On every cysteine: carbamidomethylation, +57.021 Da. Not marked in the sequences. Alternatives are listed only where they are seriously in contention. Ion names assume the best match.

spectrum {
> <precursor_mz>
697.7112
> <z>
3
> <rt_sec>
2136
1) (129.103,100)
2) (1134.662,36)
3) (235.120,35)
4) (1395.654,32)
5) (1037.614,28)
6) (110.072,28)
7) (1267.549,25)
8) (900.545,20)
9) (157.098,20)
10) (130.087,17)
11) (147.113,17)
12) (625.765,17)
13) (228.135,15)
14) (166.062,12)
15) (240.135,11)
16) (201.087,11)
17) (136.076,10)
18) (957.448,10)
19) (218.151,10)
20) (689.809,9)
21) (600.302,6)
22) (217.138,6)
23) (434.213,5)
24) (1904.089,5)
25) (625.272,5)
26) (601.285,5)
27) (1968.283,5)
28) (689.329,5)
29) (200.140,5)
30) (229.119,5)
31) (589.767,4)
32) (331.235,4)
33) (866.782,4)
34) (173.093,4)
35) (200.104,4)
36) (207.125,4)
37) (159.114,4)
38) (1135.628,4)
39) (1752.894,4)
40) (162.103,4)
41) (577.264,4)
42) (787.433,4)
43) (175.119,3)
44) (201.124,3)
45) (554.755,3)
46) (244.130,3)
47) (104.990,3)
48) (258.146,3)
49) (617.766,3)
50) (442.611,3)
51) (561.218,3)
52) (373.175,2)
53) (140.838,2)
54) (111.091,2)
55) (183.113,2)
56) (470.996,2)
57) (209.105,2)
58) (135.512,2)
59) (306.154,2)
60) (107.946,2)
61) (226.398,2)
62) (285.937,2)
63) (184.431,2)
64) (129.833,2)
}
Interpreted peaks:
mz,ion
110.072,H immonium
129.103,a2
130.087,y1-NH3
147.113,y1
157.098,b2
173.093,int AE-CO
200.104,int AQ
200.140,a3
201.087,int AE
201.124,y2-NH3
207.125,int PH-CO
209.105,int HA
218.151,y2
228.135,b3
229.119,int DL
235.120,int PH
240.135,int EK-H2O
244.130,int KD
258.146,int EK
331.235,y3
373.175,int EKD
434.213,int PHAQ
600.302,b6
900.545,y8
957.448,b9
1037.614,y9
1134.662,y10
Best candidate: GVAEKDLEDPHAQIKELAK
How sure: very strong
Competing matches: none
PTMs: none
Elemental formula: C91H151N25O31
Calculated mass: 2090.1008 Da
Precursor error: +5.2 ppm

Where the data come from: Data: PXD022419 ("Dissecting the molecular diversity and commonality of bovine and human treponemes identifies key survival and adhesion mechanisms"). Protein cleavage by trypsin. Source instrument: Q Exactive.